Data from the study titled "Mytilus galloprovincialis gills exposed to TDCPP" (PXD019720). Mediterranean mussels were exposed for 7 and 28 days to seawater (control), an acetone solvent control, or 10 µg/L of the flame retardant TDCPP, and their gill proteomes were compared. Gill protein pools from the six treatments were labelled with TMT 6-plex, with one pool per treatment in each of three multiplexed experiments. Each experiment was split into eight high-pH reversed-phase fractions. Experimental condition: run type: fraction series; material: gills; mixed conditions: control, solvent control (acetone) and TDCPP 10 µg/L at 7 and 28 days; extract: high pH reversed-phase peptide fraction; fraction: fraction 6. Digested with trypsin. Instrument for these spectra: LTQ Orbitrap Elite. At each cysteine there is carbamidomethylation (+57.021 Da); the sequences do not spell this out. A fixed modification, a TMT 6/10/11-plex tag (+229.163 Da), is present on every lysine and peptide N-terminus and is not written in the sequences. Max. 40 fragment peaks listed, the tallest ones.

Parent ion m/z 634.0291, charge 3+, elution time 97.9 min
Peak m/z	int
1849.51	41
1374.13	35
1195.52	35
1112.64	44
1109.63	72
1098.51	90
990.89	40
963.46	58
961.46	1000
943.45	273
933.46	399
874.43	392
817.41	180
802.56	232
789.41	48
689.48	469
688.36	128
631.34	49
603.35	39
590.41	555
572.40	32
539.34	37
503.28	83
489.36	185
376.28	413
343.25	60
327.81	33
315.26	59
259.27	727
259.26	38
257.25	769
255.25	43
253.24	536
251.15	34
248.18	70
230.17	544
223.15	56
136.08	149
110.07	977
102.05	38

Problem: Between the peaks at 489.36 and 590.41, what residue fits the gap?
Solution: Gap 101.05: threonine (T), residue mass 101.05.

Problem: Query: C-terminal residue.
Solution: Residue: lysine (K).

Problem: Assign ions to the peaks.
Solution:
* 376.28 = y1
* 489.36 = y2
* 590.41 = y3
* 689.48 = y4
* 802.56 = y5
* 343.25 = b1
* 503.28 = b2
* 631.34 = b3
* 688.36 = b4
* 817.41 = b5
* 874.43 = b6
* 961.46 = b7
* 572.40 = y3-H2O
* 943.45 = b7-H2O
* 315.26 = a1
* 603.35 = a3
* 789.41 = a5
* 933.46 = a7
* 223.15 = int HL-CO
* 251.15 = int HL
* 102.05 = imm E
* 110.07 = imm H
* 230.17 = intact tag

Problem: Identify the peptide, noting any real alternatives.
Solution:
#1 ICQGEGSHLVTIK [99%]

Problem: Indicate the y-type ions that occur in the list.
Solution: y1, y2, y3, y4 and y5.